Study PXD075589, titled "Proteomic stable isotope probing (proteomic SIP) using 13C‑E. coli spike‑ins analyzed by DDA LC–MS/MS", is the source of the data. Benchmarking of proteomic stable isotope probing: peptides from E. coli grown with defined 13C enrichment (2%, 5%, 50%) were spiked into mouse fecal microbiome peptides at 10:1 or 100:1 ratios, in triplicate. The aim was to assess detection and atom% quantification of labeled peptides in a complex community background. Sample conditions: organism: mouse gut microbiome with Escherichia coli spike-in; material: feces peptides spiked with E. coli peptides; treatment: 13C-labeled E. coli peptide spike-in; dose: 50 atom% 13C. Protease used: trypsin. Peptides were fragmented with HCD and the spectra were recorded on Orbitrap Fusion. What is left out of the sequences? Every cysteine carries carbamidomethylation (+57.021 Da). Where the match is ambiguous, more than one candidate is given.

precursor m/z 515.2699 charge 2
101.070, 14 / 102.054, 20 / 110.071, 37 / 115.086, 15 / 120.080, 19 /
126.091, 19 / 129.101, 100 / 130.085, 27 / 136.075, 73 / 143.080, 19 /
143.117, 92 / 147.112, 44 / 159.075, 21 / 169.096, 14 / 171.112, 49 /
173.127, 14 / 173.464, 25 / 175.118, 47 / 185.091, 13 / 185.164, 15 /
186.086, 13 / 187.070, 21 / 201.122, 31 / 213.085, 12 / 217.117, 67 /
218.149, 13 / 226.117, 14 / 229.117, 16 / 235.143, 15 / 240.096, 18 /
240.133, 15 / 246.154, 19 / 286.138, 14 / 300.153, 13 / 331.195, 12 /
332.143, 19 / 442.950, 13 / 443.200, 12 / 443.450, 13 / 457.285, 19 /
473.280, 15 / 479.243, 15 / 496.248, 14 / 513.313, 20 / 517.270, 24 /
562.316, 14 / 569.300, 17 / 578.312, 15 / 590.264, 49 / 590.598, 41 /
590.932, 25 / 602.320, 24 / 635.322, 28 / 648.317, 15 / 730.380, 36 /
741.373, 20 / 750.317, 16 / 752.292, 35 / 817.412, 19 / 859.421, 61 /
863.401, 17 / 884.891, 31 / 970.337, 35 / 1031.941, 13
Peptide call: AVEQENLAR 99%
Mods: none | Elemental formula: C42H72N14O16 | Calculated monoisotopic mass: 1028.5251 Da | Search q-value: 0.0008
Fragment matches:
143.117,a2
859.421,y7
171.112,b2
175.118,y1
730.380,y6
602.320,y5
102.054,immonium E
246.154,y2
473.280,y4
101.070,immonium Q
300.153,b3